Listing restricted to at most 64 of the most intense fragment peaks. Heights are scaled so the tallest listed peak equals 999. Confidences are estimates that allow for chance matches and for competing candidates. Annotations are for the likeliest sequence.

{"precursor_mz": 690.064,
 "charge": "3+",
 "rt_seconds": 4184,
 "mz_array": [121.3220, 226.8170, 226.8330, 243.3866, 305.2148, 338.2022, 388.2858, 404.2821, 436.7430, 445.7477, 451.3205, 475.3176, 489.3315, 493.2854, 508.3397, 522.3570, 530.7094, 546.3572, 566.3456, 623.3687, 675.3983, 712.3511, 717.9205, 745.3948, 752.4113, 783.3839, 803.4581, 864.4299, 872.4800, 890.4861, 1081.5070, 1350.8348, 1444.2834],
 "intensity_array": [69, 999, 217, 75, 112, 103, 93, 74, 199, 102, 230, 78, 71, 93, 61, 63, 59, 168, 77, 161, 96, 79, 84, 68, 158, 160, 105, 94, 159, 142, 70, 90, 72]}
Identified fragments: 451.3205: y1 +K[TMTpro] | 566.3456: y2 +D | 623.3687: y3 +G | 752.4113: y4 +E | 404.2821: b1 +[TMTpro]-V | 475.3176: b2 +A | 546.3572: b3 +A | 675.3983: b4 +E | 803.4581: b5 +Q | 890.4861: b6 +S | 872.4800: b6-H2O | 305.2148: intact tag
Sequence: [TMTpro]-VAAEQSLITVEGDK[TMTpro]
Chance of being right: 0.99
Modifications: a TMTpro tag on the N-terminus and a TMTpro tag on K14 | Elemental formula: C78[13C]14H156N18[15N]4O30 | Matched intensity: 35% | Bonds covered: 10 of 13 | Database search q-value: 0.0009

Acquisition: The proteins had been digested by trypsin. Spectra were acquired on Orbitrap Fusion Lumos.